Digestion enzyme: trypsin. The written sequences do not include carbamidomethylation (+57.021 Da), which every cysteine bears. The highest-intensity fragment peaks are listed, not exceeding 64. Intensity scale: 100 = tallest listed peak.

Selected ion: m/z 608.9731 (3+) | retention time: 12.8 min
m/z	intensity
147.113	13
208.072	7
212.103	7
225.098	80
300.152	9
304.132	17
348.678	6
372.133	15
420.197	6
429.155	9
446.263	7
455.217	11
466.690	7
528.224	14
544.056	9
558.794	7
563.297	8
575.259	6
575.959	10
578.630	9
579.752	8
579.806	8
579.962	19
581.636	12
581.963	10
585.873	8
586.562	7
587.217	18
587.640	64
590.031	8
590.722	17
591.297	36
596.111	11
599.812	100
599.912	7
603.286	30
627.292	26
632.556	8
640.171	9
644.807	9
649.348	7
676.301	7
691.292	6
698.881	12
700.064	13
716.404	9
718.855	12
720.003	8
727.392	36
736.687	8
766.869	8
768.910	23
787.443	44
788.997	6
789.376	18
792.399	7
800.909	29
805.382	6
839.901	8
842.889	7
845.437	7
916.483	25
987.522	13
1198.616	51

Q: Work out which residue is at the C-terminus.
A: Lysine (K).

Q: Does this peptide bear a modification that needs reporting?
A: Yes, modified as follows: oxidation on M3.

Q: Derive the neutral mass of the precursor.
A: A neutral mass of 1823.897 Da follows from (m/z − 1.00728) × 3.

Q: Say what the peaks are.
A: 147.113 -> y(1) +K | 446.263 -> y(4) +PTT | 716.404 -> y(6) +NR | 787.443 -> y(7) +A | 916.483 -> y(8) +E | 987.522 -> y(9) +A | 1198.616 -> y(11) +PN | 599.812 -> y(11)^2+ | 649.348 -> y(12)^2+ +V | 698.881 -> y(13)^2+ +V | 727.392 -> y(14)^2+ +G | 800.909 -> y(15)^2+ +M[Oxidation] | 579.962 -> y(16)^3+ +H | 225.098 -> b(2) +SH | 372.133 -> b(3) +M[Oxidation] | 429.155 -> b(4) +G | 528.224 -> b(5) +V | 627.292 -> b(6) +V | 455.217 -> b(9)^2+ +PNA | 789.376 -> b(15)^2+ | 839.901 -> b(16)^2+ +T | 591.297 -> y(11)-NH3^2+ | 768.910 -> y(15)-CH4SO^2+ | 792.399 -> y(15)-NH3^2+ | 563.297 -> b(6)-CH4SO | 587.640 -> precursor-CH4SO^3+ | 212.103 -> int. PN | 304.132 -> int. M[Oxidation]GV

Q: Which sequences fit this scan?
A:
  SHM[Oxidation]GVVPNAEANRPTTK, firm